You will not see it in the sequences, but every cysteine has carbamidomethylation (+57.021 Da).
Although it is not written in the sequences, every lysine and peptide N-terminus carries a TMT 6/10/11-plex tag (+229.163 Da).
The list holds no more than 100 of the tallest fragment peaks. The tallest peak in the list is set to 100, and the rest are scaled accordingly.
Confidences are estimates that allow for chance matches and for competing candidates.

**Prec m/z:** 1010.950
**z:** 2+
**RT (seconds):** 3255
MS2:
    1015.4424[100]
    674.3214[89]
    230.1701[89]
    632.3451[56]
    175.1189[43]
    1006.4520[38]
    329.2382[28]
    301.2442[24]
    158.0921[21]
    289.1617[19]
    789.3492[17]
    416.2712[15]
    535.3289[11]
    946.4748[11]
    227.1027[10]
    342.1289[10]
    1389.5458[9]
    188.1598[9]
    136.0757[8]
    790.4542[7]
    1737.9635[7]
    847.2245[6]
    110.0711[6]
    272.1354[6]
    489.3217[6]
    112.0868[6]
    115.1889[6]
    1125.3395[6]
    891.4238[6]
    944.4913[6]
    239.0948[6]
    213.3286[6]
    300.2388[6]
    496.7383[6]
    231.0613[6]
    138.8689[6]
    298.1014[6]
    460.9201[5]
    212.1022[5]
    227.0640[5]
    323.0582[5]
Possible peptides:
1) VSTN(deam)GSDDPEDAGAGENR (98%)
PTMs: deamidation on N4 | Chemical formula: C76[13C]4H126N23[15N]O37 | Calculated mass: 2019.8820 Da | Matched intensity: 81% | Backbone bonds with an ion: 9 of 17 | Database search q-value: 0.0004 | Protein's organism: Homo sapiens | Neutral mass: 2019.885 Da | Residues the ladder does not order: T3-N4, G5-D7, P9-E10, A12-E16
Annotated peaks:
m/z 1015.4424: y10
m/z 674.3214: y7
m/z 230.1701: intact tag
m/z 632.3451: b4
m/z 175.1189: y1
m/z 1006.4520: b8
m/z 329.2382: b1
m/z 301.2442: a1
m/z 158.0921: y1-NH3
m/z 289.1617: y2
m/z 789.3492: y8
m/z 416.2712: b2
m/z 227.1027: PE internal
m/z 342.1289: DPE internal
m/z 1389.5458: y14
m/z 272.1354: y2-NH3
m/z 489.3217: a3
m/z 112.0868: imm R-NH3
m/z 891.4238: b7
m/z 231.0613: DD internal

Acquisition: Sample: Homo sapiens. Experimental condition: strain: KKU-100; material: biliary tract cancer cells; extract: whole proteome. Enzyme used for proteolysis: trypsin. Mass spectrometer used: Q Exactive.